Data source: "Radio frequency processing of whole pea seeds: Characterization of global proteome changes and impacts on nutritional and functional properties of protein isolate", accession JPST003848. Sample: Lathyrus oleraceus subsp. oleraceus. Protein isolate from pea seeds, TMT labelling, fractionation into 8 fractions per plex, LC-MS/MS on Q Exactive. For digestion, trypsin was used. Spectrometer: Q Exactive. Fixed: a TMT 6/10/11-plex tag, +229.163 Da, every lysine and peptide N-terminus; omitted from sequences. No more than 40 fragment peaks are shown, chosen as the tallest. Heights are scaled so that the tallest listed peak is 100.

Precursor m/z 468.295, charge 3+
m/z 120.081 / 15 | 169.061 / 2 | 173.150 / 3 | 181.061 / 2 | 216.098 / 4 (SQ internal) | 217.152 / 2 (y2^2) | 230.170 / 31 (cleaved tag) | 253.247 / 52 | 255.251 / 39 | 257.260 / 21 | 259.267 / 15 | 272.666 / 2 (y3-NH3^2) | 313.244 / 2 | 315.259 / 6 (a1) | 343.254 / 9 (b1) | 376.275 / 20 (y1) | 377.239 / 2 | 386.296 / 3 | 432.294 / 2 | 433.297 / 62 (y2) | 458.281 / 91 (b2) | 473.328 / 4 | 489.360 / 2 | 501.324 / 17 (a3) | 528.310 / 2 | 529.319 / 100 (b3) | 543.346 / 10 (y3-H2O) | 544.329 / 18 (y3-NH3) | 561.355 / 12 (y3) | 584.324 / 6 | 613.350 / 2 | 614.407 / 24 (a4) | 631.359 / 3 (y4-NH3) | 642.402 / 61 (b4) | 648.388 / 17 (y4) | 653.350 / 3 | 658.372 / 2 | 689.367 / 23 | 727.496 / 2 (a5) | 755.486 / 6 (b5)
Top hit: LDALLSQGK, probability 0.99
PTMs: only the fixed ones
Monoisotopic mass: 1401.8597 Da
Explained intensity: 71%
Backbone bonds with an ion: 8 of 8
Taxon: Pisum sativum
Observed mass: 1401.863 Da
Order taken from the database: none